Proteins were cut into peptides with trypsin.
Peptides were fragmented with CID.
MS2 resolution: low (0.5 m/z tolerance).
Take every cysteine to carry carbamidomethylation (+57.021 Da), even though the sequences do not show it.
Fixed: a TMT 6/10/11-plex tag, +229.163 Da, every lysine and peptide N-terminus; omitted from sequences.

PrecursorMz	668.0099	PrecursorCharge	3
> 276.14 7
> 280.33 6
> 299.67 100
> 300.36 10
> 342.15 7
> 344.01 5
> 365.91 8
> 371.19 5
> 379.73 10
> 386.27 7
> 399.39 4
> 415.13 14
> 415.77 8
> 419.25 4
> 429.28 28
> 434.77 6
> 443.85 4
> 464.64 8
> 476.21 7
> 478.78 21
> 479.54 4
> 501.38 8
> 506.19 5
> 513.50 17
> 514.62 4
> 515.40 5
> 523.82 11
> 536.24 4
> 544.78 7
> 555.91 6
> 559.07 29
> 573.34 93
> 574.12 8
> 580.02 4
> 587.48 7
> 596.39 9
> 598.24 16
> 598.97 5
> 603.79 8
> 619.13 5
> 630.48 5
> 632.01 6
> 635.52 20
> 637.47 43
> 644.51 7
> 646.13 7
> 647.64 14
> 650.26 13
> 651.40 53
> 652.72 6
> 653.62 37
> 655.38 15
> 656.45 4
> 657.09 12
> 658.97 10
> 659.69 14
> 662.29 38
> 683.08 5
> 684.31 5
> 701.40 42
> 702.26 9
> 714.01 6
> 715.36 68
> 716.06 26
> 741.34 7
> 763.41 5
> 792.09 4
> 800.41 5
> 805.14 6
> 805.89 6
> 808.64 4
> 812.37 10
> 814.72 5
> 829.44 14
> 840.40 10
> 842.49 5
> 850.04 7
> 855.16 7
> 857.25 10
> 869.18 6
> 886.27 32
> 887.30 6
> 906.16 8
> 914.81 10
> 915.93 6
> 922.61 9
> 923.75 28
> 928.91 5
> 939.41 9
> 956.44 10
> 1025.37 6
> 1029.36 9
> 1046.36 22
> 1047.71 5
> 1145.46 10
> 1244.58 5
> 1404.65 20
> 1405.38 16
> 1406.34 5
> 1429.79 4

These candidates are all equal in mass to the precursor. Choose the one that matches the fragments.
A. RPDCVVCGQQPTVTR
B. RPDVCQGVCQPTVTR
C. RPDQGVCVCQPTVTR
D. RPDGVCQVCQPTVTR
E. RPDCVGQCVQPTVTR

Option A, RPDCVVCGQQPTVTR.

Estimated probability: 99%
Assignments: 299.67 [b3^2] | 573.34 [y5] | 715.36 [b10^2] | 651.40 [b9^2] | 701.40 [y6] | 662.29 [parent-18^3] | 886.27 [y8] | 559.07 [b7^2] | 429.28 [b5^2] | 1046.36 [y9] | 478.78 [b6^2] | 1404.65 [y12] | 598.24 [b3] | 415.13 [y7^2] | 829.44 [y7] | 523.82 [y9^2] | 379.73 [b4^2] | 956.44 [b6] | 840.40 [b5-17] | 914.81 [b14^2] | 1145.46 [y10] | 812.37 [y7-17] | 939.41 [b6-17] | 702.26 [y6 isotope] | 741.34 [b4-17] | 587.48 [b8^2] | 276.14 [y2] | 386.27 [b1] | 476.21 [y4] | 887.30 [y8 isotope] | 1244.58 [y11] | 1429.79 [b10] | 443.85 [y8^2]